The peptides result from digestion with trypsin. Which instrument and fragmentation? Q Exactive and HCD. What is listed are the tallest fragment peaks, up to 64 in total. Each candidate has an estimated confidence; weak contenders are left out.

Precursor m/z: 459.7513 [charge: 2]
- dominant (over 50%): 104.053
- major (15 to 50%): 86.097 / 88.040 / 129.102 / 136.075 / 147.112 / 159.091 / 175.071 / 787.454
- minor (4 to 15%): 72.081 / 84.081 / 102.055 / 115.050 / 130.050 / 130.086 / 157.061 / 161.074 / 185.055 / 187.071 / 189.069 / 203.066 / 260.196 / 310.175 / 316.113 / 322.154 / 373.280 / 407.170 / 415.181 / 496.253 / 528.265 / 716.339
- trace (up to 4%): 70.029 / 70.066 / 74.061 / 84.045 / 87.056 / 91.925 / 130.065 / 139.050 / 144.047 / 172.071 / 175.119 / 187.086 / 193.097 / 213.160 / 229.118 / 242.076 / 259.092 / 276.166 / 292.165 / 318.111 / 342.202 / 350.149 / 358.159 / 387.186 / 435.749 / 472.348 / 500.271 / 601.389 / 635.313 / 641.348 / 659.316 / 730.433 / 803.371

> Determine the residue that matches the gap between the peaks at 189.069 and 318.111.
Peak-to-peak difference 129.042; matches glutamate (E), residue mass 129.043.

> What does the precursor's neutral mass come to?
With 1.00728 as the proton mass, (m/z − 1.00728) × 2 = 917.488 Da.

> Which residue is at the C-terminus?
K, that is, lysine.

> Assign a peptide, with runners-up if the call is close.
* MGEEVILK (prob. 99%)

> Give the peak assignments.
147.112 [y1 +K]; 260.196 [y2 +L]; 373.280 [y3 +I]; 472.348 [y4 +V]; 601.389 [y5 +E]; 730.433 [y6 +E]; 787.454 [y7 +G]; 189.069 [b2 +MG]; 318.111 [b3 +E]; 129.102 [y1-H2O]; 130.086 [y1-NH3]; 161.074 [a2]; 187.071 [int. GE]; 213.160 [int. VI]; 229.118 [int. EV]; 259.092 [int. EE]; 316.113 [int. GEE]; 342.202 [int. EVI]; 358.159 [int. EEV]; 415.181 [int. GEEV]; 72.081 [immonium V]; 84.045 [immonium E-H2O]; 84.081 [immonium K-NH3]; 86.097 [immonium L/I]; 102.055 [immonium E]; 104.053 [immonium M]
Looks chimeric with: DSGYWYK (2+), giving 203.066 [b2]; 310.175 [y2]; 496.253 [y3]; 659.316 [y4]; 716.339 [y5]; 803.371 [y6]